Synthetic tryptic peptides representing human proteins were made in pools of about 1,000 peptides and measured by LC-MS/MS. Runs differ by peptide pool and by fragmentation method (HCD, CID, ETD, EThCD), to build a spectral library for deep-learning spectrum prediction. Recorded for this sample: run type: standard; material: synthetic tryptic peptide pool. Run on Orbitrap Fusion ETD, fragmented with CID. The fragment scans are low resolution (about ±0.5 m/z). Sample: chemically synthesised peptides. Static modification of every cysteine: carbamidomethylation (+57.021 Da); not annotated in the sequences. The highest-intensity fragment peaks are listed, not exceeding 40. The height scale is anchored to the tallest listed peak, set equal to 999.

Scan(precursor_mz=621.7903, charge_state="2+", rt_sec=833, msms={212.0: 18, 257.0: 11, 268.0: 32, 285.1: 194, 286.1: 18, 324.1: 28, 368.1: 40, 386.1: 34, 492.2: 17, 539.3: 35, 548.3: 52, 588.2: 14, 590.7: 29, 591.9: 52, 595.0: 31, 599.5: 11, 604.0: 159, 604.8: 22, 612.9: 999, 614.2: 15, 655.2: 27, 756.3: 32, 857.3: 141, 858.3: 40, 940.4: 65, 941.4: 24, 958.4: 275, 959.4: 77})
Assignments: y(4)+ = 492.2, y(5)+ +Y = 655.2, y(6)+ +T = 756.3, y(7)+ +T = 857.3, y(8)+ +T = 958.4, y(9)++ +H = 548.3, b(2)+ +FH = 285.1, b(3)+ +T = 386.1, b(5)+ +TT = 588.2, y(8)-H2O+ = 940.4, y(9)-H2O++ = 539.3, b(2)-NH3+ = 268.0, b(3)-H2O+ = 368.1, a(2)+ = 257.0, precursor-H2O++ = 612.9, y(7)+ iso1 = 858.3, y(8)+ iso1 = 959.4
What it could be: {"FHTTTYSTER": "secure"}
Modified residues: none
Backbone bonds with an ion: 6 of 9
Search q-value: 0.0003
Precursor neutral mass: 1241.566 Da
Order not fixed by the main ion series: S7-R10